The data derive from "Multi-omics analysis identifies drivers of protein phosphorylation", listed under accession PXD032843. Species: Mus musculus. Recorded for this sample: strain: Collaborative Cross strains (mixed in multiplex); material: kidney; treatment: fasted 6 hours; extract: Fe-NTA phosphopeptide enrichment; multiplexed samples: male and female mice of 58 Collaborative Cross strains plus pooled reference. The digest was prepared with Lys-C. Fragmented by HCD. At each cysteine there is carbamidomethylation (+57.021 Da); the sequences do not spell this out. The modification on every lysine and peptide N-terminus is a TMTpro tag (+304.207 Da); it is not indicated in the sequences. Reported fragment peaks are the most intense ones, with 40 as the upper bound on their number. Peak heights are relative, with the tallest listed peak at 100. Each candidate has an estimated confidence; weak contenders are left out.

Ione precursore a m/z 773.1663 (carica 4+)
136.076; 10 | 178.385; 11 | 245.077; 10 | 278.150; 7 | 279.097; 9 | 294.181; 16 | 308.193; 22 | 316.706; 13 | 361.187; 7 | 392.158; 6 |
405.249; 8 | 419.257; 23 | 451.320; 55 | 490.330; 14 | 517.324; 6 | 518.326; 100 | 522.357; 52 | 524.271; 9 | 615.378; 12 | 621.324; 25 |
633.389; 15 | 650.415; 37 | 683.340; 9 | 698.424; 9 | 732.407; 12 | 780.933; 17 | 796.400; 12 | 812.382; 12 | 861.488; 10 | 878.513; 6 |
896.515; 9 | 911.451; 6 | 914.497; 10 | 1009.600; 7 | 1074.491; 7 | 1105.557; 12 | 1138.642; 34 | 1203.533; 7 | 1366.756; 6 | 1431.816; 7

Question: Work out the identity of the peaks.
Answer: 518.326 is b2, 451.320 is y1, 522.357 is y2, 650.415 is y3, 1138.642 is b8, 621.324 is int PPPSIE, 419.257 is b1, 308.193 is int PPL, 780.933 is y11 2+, 294.181 is int VPP, 633.389 is y3-NH3, 490.330 is a2, 615.378 is b3, 732.407 is y10 2+, 136.076 is imm. Y, 245.077 is int DE, 896.515 is b6, 683.340 is int PPPLYD, 279.097 is int YD, 524.271 is int PPSIE, 405.249 is int PPPL, 1009.600 is b7, 1431.816 is b11-H3PO4, 1366.756 is y9, 392.158 is int PLT(+79.97)

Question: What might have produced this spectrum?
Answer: NVPPPSIEPLT(+79.97)PPPLYDEVQAK
Posterior probability: 99%

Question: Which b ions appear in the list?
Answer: b1, b2, b3, b6, b7 and b8.

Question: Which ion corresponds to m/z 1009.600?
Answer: That peak, m/z 1009.600, is b7: the first 7 residues (NVPPPSI), charge 1+.

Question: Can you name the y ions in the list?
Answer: y1, y2, y3, y9, y10 and y11.

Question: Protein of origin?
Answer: Transmembrane protein 51 (Tmem51, Q99LG1), residues 220 to 241.